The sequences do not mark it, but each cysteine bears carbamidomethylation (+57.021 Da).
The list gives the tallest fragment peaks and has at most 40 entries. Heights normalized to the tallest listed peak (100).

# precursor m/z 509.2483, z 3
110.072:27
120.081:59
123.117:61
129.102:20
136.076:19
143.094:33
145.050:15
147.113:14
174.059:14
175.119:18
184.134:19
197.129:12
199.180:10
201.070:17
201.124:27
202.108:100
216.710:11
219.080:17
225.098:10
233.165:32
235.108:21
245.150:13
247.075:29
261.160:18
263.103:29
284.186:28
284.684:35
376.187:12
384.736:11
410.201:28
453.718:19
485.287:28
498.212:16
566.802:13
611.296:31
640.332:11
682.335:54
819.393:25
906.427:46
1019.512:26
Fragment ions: {"175.119": "y1", "498.212": "y3", "611.296": "y4", "682.335": "y5", "819.393": "y6", "410.201": "y6^2", "906.427": "y7", "453.718": "y7^2", "1019.512": "y8", "566.802": "y9^2", "640.332": "y10^2", "247.075": "b2", "219.080": "a2", "201.124": "internal LS", "225.098": "internal SH", "233.165": "internal FI-28", "235.108": "internal DF-28", "261.160": "internal FI", "263.103": "internal DF", "376.187": "internal DFI", "110.072": "imm(H)", "120.081": "imm(F)", "136.076": "imm(Y)"}
Call: MDFILSHALYCR (very high, 99%)
Modified residues: only the fixed ones; Formula: C68H104N18O18S2; Calculated monoisotopic mass: 1524.7217 Da; Intensity explained: 57%; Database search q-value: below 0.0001; Source protein: UDP-glucose:glycoprotein glucosyltransferase 1 (Uggt1, Q6P5E4); Location: 870-881; Species: Mus musculus

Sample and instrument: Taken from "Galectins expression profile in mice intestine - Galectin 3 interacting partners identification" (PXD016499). In terms of species, the sample is from Mus musculus. Recorded for this sample: strain: C57BL/6; material: jejunum enterocytes. Peptides were produced with trypsin as the protease. The experiment used HCD for fragmentation.